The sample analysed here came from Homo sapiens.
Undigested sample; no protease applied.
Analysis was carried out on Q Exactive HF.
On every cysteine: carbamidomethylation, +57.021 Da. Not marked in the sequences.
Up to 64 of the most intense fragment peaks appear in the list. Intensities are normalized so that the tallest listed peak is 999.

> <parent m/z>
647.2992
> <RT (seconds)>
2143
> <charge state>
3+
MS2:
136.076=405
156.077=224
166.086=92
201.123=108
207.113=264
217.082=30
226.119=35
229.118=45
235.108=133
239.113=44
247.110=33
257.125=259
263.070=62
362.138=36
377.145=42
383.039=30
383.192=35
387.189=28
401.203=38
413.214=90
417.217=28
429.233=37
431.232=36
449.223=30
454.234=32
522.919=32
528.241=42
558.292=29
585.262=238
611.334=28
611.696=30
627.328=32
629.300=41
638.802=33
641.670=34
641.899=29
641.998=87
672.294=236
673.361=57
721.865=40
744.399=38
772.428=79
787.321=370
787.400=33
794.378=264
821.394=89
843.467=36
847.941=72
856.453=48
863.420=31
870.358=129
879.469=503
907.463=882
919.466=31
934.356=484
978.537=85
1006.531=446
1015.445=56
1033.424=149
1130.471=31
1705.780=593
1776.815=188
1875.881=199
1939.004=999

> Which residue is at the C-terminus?
The residue is histidine (H).

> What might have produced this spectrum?
YASGRTTGIVM(+15.99)DSGDGVTH (high)

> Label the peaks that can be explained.
m/z 136.076: Imm-Y
m/z 156.077: y1
m/z 201.123: internal VT
m/z 207.113: y4++
m/z 235.108: b2
m/z 239.113: y2-H2O
m/z 247.110: internal VM(+15.99)
m/z 257.125: y2
m/z 263.070: internal M(+15.99)D
m/z 362.138: internal VM(+15.99)D
m/z 413.214: y4
m/z 417.217: internal GIVM(+15.99)
m/z 454.234: b9++
m/z 528.241: y5
m/z 585.262: y6
m/z 672.294: y7
m/z 787.321: y8
m/z 794.378: b8
m/z 870.358: y9-CH4SO
m/z 879.469: a9
m/z 907.463: b9
m/z 934.356: y9
m/z 978.537: a10
m/z 1006.531: b10
m/z 1033.424: y10
m/z 1705.780: y17
m/z 1776.815: y18

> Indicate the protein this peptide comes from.
Actin, cytoplasmic 2 (ACTG1, P63261), residues 143 to 161 (not unique: other genes encoding it, 2).

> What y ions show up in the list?
y1, y2, y4, y5, y6, y7, y8, y9, y10, y17 and y18.

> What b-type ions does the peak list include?
b2, b8, b9 and b10.